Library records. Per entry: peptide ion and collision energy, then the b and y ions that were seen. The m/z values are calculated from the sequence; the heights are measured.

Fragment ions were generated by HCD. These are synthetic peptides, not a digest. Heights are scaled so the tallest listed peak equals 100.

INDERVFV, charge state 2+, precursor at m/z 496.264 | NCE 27
118.09	11	y1
228.13	21	b2
265.15	16	y2
314.66	1	b5²⁺
343.16	4	b3
364.19	5	b6²⁺
439.72	3	y7²⁺
520.32	7	y4
628.30	5	b5
649.37	23	y5
727.37	21	b6
764.39	78	y6
874.44	13	b7
878.44	100	y7

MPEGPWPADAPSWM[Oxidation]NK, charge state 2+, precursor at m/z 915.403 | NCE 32
147.11	9	y1
229.10	15	b2
261.16	26	y2
358.14	30	b3
408.19	27	y3
415.16	21	b4
512.22	7	b5
566.76	10	y10²⁺
594.27	11	y4
659.80	6	y11²⁺
681.30	7	y5
698.30	30	b6
708.32	3	y12²⁺
736.84	2	y13²⁺
778.36	52	y6
849.39	39	y7
849.88	14	y15²⁺
866.39	7	b8
964.42	14	y8
981.41	16	b9
1035.46	10	y9
1052.45	15	b10
1132.51	100	y10
1236.54	9	b12
1318.59	7	y11
1415.64	8	y12
1472.66	8	y13
1601.71	2	y14

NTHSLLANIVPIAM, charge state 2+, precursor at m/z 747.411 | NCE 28
150.06	4	y1
221.10	12	y2
334.18	2	y3
353.16	1	b3
426.22	6	b8²⁺
431.23	100	y4
440.19	2	b4
482.76	18	b9²⁺
530.30	6	y5
532.30	12	b10²⁺
553.27	5	b5
580.82	7	b11²⁺
637.37	1	b12²⁺
666.36	10	b6
737.39	9	b7
851.44	18	b8
964.52	34	b9
1063.59	75	b10
1273.73	3	b12

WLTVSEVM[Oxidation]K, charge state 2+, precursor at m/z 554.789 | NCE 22
147.11	3	y1
294.15	3	y2
300.17	41	b2
393.22	2	y3
401.22	10	b3
405.21	3	y7²⁺
500.29	2	b4
522.26	3	y4
609.29	16	y5
708.36	16	y6
809.41	100	y7
922.49	10	y8

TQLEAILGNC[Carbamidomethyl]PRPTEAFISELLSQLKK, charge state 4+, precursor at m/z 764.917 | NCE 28
147.11	6	y1
230.11	100	b2
275.21	5	y2
343.20	21	b3
388.29	2	y3
415.28	1	y7²⁺
472.24	8	b4
516.35	2	y4
523.32	7	y9²⁺
543.28	7	b5
579.86	4	y10²⁺
603.38	14	y5
653.39	3	y11²⁺
656.36	6	b6
716.47	13	y6
744.40	3	y19³⁺
763.41	25	y20³⁺
769.45	2	b7
801.10	30	y21³⁺
829.55	9	y7
838.80	20	y22³⁺
852.48	2	y15²⁺
862.48	22	y23³⁺
876.44	2	b16²⁺
905.49	20	y24³⁺
943.18	20	y25³⁺
949.98	1	b17²⁺
958.59	6	y8
979.06	6	y17²⁺
1045.63	24	y9
1059.07	3	y18²⁺
1116.10	4	y19²⁺
1144.61	31	y20²⁺
1158.71	5	y10
1201.15	25	y21²⁺
1257.69	4	y22²⁺
1293.21	7	y23²⁺
1305.78	1	y11
1357.73	2	y24²⁺

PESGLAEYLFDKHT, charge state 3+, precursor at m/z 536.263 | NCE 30
120.07	23	y1
193.11	3	y3²⁺
227.10	47	b2
257.12	52	y2
314.13	15	b3
324.16	20	y5²⁺
371.16	9	b4
380.70	21	y6²⁺
385.22	25	y3
462.23	24	y7²⁺
484.24	33	b5
500.25	28	y4
526.76	5	y8²⁺
555.28	37	b6
562.27	12	y9²⁺
618.82	4	y10²⁺
647.31	100	y5
684.32	85	b7
690.84	47	y12²⁺
744.36	1	b13²⁺
755.36	24	y13²⁺
760.40	41	y6
847.38	35	b8
923.46	24	y7
960.47	4	b9
1052.50	9	y8
1123.54	9	y9

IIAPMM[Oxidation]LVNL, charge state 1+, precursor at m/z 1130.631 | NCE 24
605.33	4	y5
673.34	11	b6
786.43	24	b7
833.43	100	y7
885.49	54	b8
904.46	46	y8
999.54	19	b9
1017.55	2	y9

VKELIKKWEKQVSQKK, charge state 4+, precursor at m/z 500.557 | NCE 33
147.11	84	y1
197.13	9	y5³⁺
228.17	27	b2
275.21	24	y2
295.19	3	y5²⁺
357.21	15	b3
359.22	6	y6²⁺
403.27	7	y3
420.29	6	b7²⁺
423.26	10	y7²⁺
428.27	10	b10³⁺
430.25	10	y10³⁺
470.30	9	b4
470.95	10	b11³⁺
472.95	9	y11³⁺
487.79	9	y8²⁺
490.30	55	y4
510.64	10	y12³⁺
548.34	22	y13³⁺
577.85	6	b9²⁺
580.82	38	y9²⁺
589.37	53	y5
591.35	100	y14³⁺
634.05	98	y15³⁺
641.90	17	b10²⁺
644.87	31	y10²⁺
705.93	6	b11²⁺
708.92	26	y11²⁺
717.43	20	y6
765.46	21	y12²⁺
822.00	20	y13²⁺
845.52	8	y7
886.53	18	y14²⁺
974.56	7	y8
1160.64	6	y9

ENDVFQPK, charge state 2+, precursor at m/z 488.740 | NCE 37
147.11	10	y1
244.09	2	b2
244.17	100	y2
359.12	3	b3
372.22	4	y3
519.29	25	y4
618.36	7	y5
733.39	7	y6
847.43	1	y7

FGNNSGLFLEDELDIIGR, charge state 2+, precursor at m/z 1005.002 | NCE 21
175.12	7	y1
232.14	70	y2
319.14	6	b3
345.22	48	y3
433.18	18	b4
458.31	25	y4
520.22	17	b5
573.34	23	y5
577.24	6	b6
686.42	13	y6
690.32	24	b7
815.46	18	y7
837.39	19	b8
845.94	7	y15²⁺
902.96	10	y16²⁺
930.49	41	y8
931.47	17	y17²⁺
950.47	16	b9
1059.53	70	y9
1079.52	16	b10
1172.62	76	y10
1194.54	7	b11
1319.68	100	y11
1323.59	4	b12
1432.77	17	y12
1436.67	6	b13
1489.79	40	y13
1551.70	11	b14
1576.82	21	y14
1664.78	9	b15
1690.86	2	y15
1777.86	16	b16
1834.89	2	b17

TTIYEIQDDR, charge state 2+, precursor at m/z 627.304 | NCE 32
175.12	9	y1
203.10	28	b2
290.15	23	y2
316.19	6	b3
405.17	7	y3
469.71	2	y7²⁺
479.25	1	b4
533.23	18	y4
608.29	1	b5
646.32	37	y5
775.36	50	y6
938.42	100	y7
1051.51	35	y8
1152.55	2	y9

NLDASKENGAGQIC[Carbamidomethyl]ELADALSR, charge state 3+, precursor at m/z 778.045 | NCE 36
175.12	21	y1
228.13	45	b2
262.15	16	y2
343.16	17	b3
375.24	13	y3
414.20	10	b4
446.27	82	y4
501.23	6	b5
561.30	35	y5
574.29	2	y10²⁺
593.28	3	b12²⁺
629.33	3	b6
632.34	59	y6
745.42	55	y7
758.37	6	b7
872.41	3	b8
874.46	48	y8
916.45	3	y17²⁺
995.49	2	y19²⁺
1000.47	5	b10
1034.49	100	y9
1057.49	3	b11
1147.58	26	y10
1185.55	10	b12
1332.66	12	y12
1460.72	2	y14